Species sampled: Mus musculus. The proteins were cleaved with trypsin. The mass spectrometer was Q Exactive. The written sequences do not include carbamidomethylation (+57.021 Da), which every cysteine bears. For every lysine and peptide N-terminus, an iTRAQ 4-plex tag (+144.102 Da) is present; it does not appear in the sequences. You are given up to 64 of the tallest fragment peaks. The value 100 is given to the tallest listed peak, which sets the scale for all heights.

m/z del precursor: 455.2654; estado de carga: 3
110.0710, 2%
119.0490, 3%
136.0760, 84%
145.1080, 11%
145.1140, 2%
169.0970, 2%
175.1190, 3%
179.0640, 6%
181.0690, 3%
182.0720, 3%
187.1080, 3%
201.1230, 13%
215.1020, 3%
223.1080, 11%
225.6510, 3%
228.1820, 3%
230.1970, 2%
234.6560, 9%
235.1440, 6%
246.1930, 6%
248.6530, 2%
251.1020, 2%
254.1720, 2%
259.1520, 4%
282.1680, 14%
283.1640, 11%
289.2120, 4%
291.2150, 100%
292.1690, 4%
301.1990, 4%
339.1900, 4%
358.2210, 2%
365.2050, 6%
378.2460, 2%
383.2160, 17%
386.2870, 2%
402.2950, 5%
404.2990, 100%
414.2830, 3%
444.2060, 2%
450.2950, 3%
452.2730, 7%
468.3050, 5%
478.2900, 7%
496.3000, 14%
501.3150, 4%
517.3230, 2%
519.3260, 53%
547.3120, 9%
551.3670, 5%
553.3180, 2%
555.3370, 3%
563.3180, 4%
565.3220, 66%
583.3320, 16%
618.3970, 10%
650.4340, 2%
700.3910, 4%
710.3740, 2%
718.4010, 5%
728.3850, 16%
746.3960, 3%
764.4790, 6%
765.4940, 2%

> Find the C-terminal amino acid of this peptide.
Lysine (K)

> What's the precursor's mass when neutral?
Subtract 1.00728 from the m/z and multiply the result by 3: 1362.774 Da.

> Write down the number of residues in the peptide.
9 amino acid residues.

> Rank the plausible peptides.
HTLSYVDIK
Estimated confidence: 99%

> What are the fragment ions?
291.2150 y1; 404.2990 y2; 519.3260 y3; 618.3970 y4; 282.1680 b1; 383.2160 b2; 496.3000 b3; 248.6530 b3(2+); 583.3320 b4; 292.1690 b4(2+); 746.3960 b5; 386.2870 y2-18; 501.3150 y3-18; 365.2050 b2-18; 478.2900 b3-18; 565.3220 b4-18; 283.1640 b4-18(2+); 728.3850 b5-18; 254.1720 a1; 468.3050 a3; 555.3370 a4; 718.4010 a5; 187.1080 internal VD-28; 201.1230 internal LS; 215.1020 internal VD; 223.1080 internal SY-28; 251.1020 internal SY; 110.0710 Imm-H; 136.0760 Imm-Y; 145.1080 cleaved tag

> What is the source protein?
Succinate dehydrogenase [ubiquinone] flavoprotein subunit, mitochondrial (Sdha, Q8K2B3), residues 625 to 633.

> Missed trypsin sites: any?
None.

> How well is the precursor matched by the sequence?
The calculated m/z is 455.2656, so the error is -0.5 ppm.

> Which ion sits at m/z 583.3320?
Peak m/z 583.3320 -> b4: the first 4 residues (HTLS), charge 1+.